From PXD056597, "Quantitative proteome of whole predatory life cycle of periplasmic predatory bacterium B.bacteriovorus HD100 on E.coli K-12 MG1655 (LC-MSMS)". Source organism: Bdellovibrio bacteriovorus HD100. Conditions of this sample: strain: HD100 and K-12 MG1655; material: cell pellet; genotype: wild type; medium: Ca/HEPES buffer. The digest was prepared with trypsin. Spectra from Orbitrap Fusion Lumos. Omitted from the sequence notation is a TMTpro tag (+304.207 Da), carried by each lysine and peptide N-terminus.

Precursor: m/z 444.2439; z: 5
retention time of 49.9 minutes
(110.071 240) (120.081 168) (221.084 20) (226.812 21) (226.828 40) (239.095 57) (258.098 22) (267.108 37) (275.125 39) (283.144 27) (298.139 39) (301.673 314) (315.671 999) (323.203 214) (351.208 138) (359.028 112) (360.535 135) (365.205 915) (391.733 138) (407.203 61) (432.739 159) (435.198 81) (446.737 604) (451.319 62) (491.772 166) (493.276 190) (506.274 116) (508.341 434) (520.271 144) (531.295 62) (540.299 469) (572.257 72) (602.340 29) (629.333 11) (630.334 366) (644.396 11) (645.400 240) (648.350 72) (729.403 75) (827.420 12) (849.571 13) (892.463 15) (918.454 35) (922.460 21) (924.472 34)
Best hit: MGHVYFVPAEHHGK
Reliability: 99%
Other possibilities: none found
Calculated monoisotopic mass: 2216.1810 Da | Error: +0.9 ppm | Matched intensity: 82% | Taxon: Bdellovibrio bacteriovorus | Observed mass: 2216.183 Da
Assignments: [(110.071, "H immonium"), (120.081, "F immonium"), (267.108, "int. EH"), (275.125, "int. HH"), (298.139, "int. PAE"), (315.671, "b3++"), (323.203, "y3++"), (360.535, "y7+++"), (365.205, "b4++"), (391.733, "y4++"), (435.198, "int. PAEH"), (446.737, "b5++"), (451.319, "y1"), (491.772, "y6++"), (493.276, "b2"), (508.341, "y2"), (520.271, "b6++"), (531.295, "y7-H2O++"), (540.299, "y7++"), (572.257, "int. PAEHH"), (602.340, "a3"), (630.334, "b3"), (645.400, "y3"), (729.403, "b4"), (892.463, "b5")]